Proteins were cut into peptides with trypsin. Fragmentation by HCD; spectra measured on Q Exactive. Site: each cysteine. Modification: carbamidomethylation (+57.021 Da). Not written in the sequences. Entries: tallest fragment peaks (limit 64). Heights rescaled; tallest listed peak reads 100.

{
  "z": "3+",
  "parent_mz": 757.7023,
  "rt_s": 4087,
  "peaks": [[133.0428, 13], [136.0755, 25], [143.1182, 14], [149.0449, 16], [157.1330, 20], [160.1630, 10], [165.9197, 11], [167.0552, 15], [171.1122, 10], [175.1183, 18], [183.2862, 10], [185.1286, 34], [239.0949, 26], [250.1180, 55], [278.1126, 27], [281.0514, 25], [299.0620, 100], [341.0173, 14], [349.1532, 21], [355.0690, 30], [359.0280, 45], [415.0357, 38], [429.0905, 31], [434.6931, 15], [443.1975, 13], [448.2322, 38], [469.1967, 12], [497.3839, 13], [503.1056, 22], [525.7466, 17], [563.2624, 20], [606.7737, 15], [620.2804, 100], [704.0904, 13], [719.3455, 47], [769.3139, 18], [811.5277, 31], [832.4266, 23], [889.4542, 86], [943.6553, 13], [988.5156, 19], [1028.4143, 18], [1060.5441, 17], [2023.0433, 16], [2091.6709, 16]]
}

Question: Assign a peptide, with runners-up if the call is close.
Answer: NYAEYQVCLAAVGLVGDLCR
Conf.: very high
Not ruled out: none in contention

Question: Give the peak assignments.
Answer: {"immonium C(cam)": 133.04, "immonium Y": 136.08, "AV-CO internal": 143.12, "LA-CO internal": 157.13, "AV internal": 171.11, "y1": 175.12, "LA internal": 185.13, "a2": 250.12, "b2": 278.11, "b3": 349.15, "y3": 448.23, "y4": 563.26, "y5": 620.28, "y6": 719.35, "b6": 769.31, "y7": 832.43, "y8": 889.45, "y9": 988.52, "b8": 1028.41}

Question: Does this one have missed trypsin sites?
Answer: No.